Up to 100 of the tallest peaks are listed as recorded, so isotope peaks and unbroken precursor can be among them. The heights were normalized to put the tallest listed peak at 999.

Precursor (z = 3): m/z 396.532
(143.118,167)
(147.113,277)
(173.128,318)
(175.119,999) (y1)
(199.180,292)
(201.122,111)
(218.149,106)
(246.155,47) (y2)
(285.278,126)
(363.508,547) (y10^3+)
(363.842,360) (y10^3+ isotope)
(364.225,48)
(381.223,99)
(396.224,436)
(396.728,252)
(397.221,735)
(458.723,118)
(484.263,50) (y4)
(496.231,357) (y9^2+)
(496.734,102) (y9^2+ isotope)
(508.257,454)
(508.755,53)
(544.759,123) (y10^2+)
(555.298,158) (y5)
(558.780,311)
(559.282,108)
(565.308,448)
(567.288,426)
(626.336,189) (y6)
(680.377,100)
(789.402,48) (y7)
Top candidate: VPSDYAAHTAR - confident
Formula: C51H78N16O17
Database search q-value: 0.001
Order not shown by the fragments: S3-D4, H8-T9

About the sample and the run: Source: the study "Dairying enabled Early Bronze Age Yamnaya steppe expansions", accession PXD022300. Sample details: organism: Homo sapiens; material: dental calculus (ancient). Proteolysis: trypsin. Spectra from Q Exactive HF.